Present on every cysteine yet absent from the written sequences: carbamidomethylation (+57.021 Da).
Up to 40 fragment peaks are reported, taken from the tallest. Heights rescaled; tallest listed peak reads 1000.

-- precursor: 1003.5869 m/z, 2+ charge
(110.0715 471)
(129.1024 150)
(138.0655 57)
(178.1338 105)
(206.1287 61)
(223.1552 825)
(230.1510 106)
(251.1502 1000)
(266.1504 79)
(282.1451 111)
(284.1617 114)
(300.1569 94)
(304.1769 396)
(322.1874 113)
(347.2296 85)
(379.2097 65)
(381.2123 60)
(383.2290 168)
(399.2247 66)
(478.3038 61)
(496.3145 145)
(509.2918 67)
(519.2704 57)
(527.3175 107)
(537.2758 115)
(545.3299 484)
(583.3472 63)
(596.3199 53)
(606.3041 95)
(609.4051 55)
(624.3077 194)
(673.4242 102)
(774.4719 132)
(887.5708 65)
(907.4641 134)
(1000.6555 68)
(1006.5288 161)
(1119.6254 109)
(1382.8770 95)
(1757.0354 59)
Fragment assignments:
- imm. H, 110.0715
- y1-18, 129.1024
- a2, 223.1552
- int(TK), 230.1510
- b2, 251.1502
- int(PSV-18), 266.1504
- int(PTT-18), 282.1451
- int(PSV), 284.1617
- int(PTT), 300.1569
- b3-18, 304.1769
- b3, 322.1874
- y3, 347.2296
- b4, 379.2097
- int(PSVV), 383.2290
- int(PTTV), 399.2247
- int(PSVVL), 496.3145
- b6-18, 519.2704
- y5-18, 527.3175
- b6, 537.2758
- y5, 545.3299
- a7, 596.3199
- b7-18, 606.3041
- b7, 624.3077
- y6, 673.4242
- y7, 774.4719
- b10, 907.4641
- b11, 1006.5288
- b12, 1119.6254
Sequence: HLAGSASPSVVLITKPTTVK
Posterior probability: 99%
Chemical formula: C90H156N24O27
Mass error: +1.0 ppm
Intensity explained: 88%
Bond coverage: 12 of 19

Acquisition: Sample conditions: run type: standard. Fragmentation was carried out by HCD. No biological sample was used; the peptides were synthesised.